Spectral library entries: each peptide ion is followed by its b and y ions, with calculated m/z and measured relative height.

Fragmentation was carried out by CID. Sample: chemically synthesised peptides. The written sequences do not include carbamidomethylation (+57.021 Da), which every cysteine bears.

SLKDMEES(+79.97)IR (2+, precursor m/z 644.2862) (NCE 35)
201.123 6 b2
288.203 58 y2
329.218 13 b3
352.668 6 b6^2
357.147 23 y5^2
417.189 4 b7^2
422.667 4 y6^2
444.245 66 b4
455.201 35 y3
480.181 23 y7^2
500.688 8 b8^2
544.228 100 y8^2
557.230 21 b9^2
575.286 41 b5
584.244 22 y4
600.770 31 y9^2
704.328 38 b6
713.287 9 y5
833.371 27 b7
844.327 38 y6
959.354 66 y7
1000.369 4 b8
1087.449 10 y8
1113.453 7 b9

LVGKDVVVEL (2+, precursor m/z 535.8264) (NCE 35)
213.160 11 b2
261.145 14 y2
270.181 3 b3
360.213 14 y3
398.276 5 b4
401.239 1 y7^2
405.758 13 b8^2
459.281 3 y4
470.279 100 b9^2
479.284 16 y9^2
513.303 34 b5
558.350 1 y5
612.372 5 b6
711.440 24 b7
810.508 56 b8
858.493 29 y8
939.551 14 b9
957.562 1 y9

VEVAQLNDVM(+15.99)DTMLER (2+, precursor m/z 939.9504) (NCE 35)
304.162 6 y2
328.187 5 b3
399.224 6 b4
417.246 13 y3
505.736 3 y8^2
527.282 10 b5
548.286 16 y4
620.271 1 y10^2
640.366 18 b6
649.334 15 y5
676.813 1 y11^2
740.842 14 y12^2
754.409 10 b7
764.361 19 y6
776.361 27 y13^2
825.895 27 y14^2
869.436 12 b8
890.416 3 y15^2
911.396 65 y7
968.505 10 b9
1010.465 25 y8
1115.540 7 b10
1125.491 41 y9
1230.567 6 b11
1239.534 100 y10
1331.615 8 b12
1352.618 57 y11
1462.655 9 b13
1480.677 16 y12
1551.714 9 y13
1575.739 6 b14
1704.782 10 b15

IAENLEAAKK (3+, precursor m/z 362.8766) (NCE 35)
147.113 3 y1
185.128 12 b2
209.145 3 y4^2
275.208 1 y2
314.171 1 b3
330.208 2 y6^2
346.245 9 y3
387.229 5 y7^2
417.282 11 y4
428.214 6 b4
451.751 84 y8^2
470.759 2 b9^2
487.269 100 y9^2
541.298 5 b5
546.325 3 y5

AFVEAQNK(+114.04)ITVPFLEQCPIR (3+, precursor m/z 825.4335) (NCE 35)
318.181 2 b3
385.256 8 y3
401.697 1 y6^2
447.224 3 b4
501.754 2 b8^2
518.261 3 b5
545.286 18 y4
558.296 2 b9^2
580.300 100 y9^2
608.820 6 b10^2
629.834 13 y10^2
646.320 5 b6
658.354 14 b11^2
673.345 11 y5
680.358 4 y11^2
706.880 1 b12^2
736.900 3 y12^2
760.362 2 b7
780.414 3 b13^2
802.388 18 y6
836.956 2 b14^2
857.969 1 y13^2
901.478 2 b15^2
915.472 16 y7
965.507 3 b16^2
979.020 4 y15^2
1002.500 5 b8
1014.538 7 y16^2
1045.522 4 b17^2
1062.540 4 y8
1079.060 10 y17^2
1115.584 5 b9
1128.594 6 y18^2
1150.591 11 b19^2
1159.593 61 y9
1216.632 4 b10
1258.661 2 y10
1315.700 30 b11
1359.709 3 y11

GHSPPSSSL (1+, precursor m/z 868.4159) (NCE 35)
282.120 1 b3
490.251 6 y5
587.304 100 y6
650.289 5 b7
674.336 31 y7
737.321 6 b8

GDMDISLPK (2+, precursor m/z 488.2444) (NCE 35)
147.113 6 y1
173.056 12 b2
244.166 93 y2
304.096 11 b3
357.250 46 y3
402.220 100 y7^2
419.123 18 b4
444.282 79 y4
459.734 19 y8^2
532.207 45 b5
557.366 43 y5
619.239 26 b6
672.393 65 y6
732.323 66 b7
803.433 53 y7
829.376 15 b8

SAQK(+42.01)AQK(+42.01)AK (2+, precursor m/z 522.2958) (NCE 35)
159.076 3 b2
218.150 12 y2
258.661 2 y4^2
287.135 8 b3
328.672 1 b6^2
379.232 6 y6^2
388.255 28 y3
413.725 3 b7^2
443.261 100 y7^2
449.243 8 b8^2
457.241 52 b4
478.780 11 y8^2
516.314 66 y4
528.278 5 b5
587.351 70 y5
656.336 14 b6
757.457 60 y6
826.442 19 b7
885.515 9 y7
897.479 32 b8

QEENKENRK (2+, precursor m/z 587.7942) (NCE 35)
258.108 31 b2
303.214 2 y2
337.701 1 y5^2
387.151 3 b3
394.722 6 y6^2
417.257 4 y3
436.691 100 b7^2
459.244 82 y7^2
501.194 10 b4
514.741 73 b8^2
523.765 60 y8^2
546.299 6 y4
674.394 3 y5
758.332 1 b6
788.437 16 y6
872.374 1 b7
917.480 2 y7
1028.476 22 b8
1046.522 63 y8

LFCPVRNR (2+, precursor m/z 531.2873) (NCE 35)
175.119 52 y1
261.160 35 b2
272.669 10 y4^2
289.162 17 y2
321.196 35 y5^2
387.210 5 b6^2
401.211 100 y6^2
421.190 53 b3
444.231 13 b7^2
445.263 12 y3
474.745 70 y7^2
518.243 3 b4
544.331 3 y4
617.312 2 b5
641.384 63 y5
773.413 17 b6
801.415 22 y6
887.456 60 b7

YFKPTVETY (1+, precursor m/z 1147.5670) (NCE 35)
412.171 1 y3
439.234 2 b3
511.240 3 y4
536.287 2 b4
612.288 2 y5
637.334 5 b5
709.340 100 y6
736.403 51 b6
837.435 41 y7
865.445 44 b7
966.493 48 b8
984.504 6 y8

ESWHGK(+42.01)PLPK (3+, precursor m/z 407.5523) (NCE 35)
227.655 20 y4^2
244.166 6 y2
341.218 5 y6^2
357.250 1 y3
409.748 3 y7^2
454.302 100 y4
502.787 6 y8^2
597.242 5 b5

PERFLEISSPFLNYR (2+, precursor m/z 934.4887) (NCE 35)
338.182 3 y2
383.204 6 b3
443.245 1 b7^2
452.225 3 y3
486.761 3 b8^2
530.272 5 b4
565.309 3 y4
613.314 2 y10^2
643.356 7 b5
652.338 3 b11^2
669.856 4 y11^2
708.880 2 b12^2
712.378 3 y5
743.390 1 y12^2
765.901 2 b13^2
772.399 40 b6
809.430 19 y6
821.441 100 y13^2
847.433 4 b14^2
885.483 18 b7
896.462 23 y7
972.515 6 b8
983.495 34 y8
1059.547 9 b9
1096.579 55 y9
1156.600 1 b10
1225.621 16 y10
1303.668 10 b11
1338.705 29 y11
1416.752 6 b12
1485.774 20 y12
1530.795 9 b13
1693.858 6 b14